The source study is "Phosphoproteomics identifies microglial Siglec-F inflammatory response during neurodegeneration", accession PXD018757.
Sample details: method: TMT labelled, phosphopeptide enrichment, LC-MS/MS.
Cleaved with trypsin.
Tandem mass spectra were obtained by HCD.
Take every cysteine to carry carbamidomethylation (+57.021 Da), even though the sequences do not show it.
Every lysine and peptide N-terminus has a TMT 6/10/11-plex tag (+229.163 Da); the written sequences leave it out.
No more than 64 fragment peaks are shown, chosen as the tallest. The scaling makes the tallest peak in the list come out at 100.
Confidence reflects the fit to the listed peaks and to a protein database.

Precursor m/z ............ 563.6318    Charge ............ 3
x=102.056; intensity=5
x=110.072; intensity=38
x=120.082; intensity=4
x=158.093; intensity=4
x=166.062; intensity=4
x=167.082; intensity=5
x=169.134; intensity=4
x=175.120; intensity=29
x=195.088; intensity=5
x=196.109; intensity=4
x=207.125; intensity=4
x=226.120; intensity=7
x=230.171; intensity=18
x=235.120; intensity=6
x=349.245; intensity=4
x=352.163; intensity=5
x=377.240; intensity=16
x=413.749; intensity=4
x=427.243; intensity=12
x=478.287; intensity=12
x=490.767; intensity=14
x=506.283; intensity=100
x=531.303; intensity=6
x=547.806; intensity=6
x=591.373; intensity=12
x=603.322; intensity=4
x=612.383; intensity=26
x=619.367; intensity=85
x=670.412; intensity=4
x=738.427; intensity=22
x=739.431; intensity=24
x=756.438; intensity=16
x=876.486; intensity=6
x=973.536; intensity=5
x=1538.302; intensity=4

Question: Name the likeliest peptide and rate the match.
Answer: FELPHGS[+79.9663]PQLVR
Match confidence: 0.99
Lower-ranked matches: none

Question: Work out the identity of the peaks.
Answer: 102.06 imm E; 110.07 imm H; 120.08 imm F; 158.09 y1-NH3+; 175.12 y1+; 195.09 internal HG; 207.13 internal PH-CO; 226.12 internal PQ; 230.17 intact tag; 235.12 internal PH; 349.25 a1+; 377.24 b1+; 427.24 b5++; 478.29 a2+; 506.28 b2+; 591.37 a3+; 612.38 y5+; 619.37 b3+; 738.43 y7-H3PO4+

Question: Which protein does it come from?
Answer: Kinase suppressor of Ras 1 (Ksr1, Q61097), residues 314 to 325.

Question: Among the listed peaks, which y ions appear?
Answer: y1 and y5.

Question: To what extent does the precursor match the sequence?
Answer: Since the calculated m/z is 563.6289, the error works out to +5.1 ppm.

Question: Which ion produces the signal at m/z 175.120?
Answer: Peak m/z 175.120 -> y1+: the last residue (R), charge 1+.